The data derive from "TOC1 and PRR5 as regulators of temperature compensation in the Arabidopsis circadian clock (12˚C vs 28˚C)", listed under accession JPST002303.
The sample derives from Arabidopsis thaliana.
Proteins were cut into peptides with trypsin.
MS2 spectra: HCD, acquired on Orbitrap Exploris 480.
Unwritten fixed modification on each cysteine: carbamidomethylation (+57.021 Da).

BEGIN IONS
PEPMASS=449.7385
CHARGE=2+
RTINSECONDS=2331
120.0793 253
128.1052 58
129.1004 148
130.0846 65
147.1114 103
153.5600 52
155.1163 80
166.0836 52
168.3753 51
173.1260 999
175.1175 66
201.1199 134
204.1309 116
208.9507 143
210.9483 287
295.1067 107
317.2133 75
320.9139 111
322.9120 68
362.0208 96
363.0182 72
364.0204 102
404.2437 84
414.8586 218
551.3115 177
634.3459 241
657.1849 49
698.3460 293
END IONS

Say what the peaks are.
m/z 147.1114: y1 +K
m/z 204.1309: y2 +G
m/z 317.2133: y3 +L
m/z 404.2437: y4 +S
m/z 551.3115: y5 +F
m/z 698.3460: y6 +M[Oxidation]
m/z 201.1199: b2 +TV
m/z 129.1004: y1-H2O
m/z 130.0846: y1-NH3
m/z 634.3459: y6-CH4SO
m/z 173.1260: a2
m/z 295.1067: M[Oxidation]F internal
m/z 120.0793: imm. F

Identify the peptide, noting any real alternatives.
TVM[Oxidation]FSLGK (99%)

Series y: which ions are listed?
y1, y2, y3, y4, y5 and y6.

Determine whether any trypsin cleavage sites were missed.
None were missed.

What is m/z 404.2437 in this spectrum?
The m/z 404.2437 peak is y4, meaning the last 4 residues (SLGK), charge 1+.

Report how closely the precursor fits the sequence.
Against the calculated m/z of 449.7388, the error is -0.6 ppm.